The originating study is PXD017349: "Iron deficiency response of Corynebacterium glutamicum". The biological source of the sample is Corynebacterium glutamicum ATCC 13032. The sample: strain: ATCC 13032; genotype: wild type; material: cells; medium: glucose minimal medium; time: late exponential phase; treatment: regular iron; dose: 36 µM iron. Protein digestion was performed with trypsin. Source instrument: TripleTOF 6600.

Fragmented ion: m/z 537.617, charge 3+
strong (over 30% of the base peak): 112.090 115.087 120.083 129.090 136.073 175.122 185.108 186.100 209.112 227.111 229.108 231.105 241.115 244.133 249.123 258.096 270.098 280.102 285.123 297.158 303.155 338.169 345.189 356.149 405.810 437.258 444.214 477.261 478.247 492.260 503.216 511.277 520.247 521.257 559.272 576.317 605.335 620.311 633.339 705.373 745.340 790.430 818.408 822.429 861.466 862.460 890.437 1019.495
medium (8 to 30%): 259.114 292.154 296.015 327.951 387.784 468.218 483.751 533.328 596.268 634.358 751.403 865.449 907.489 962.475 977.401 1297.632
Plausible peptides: {"SREFIAGGAEVYRR": 0.90}
Monoisotopic mass: 1609.8325 Da; Share of listed intensity explained: 31%; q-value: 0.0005; Source protein: Phosphomethylpyrimidine synthase (thiC, Q8NQW7); Residues: 574-587; Neutral mass: 1609.829 Da
Marked peaks:
m/z 120.083: immonium F
m/z 175.122: y1+
m/z 227.111: b2-NH3+
m/z 345.189: a3+
m/z 477.261: y3-NH3+
m/z 492.260: a4+
m/z 503.216: b4-NH3+
m/z 520.247: b4+
m/z 576.317: y4-NH3+
m/z 633.339: b5+
m/z 705.373: y5-NH3+
m/z 790.430: a8+
m/z 818.408: b8+
m/z 890.437: y8-NH3+
m/z 907.489: y8+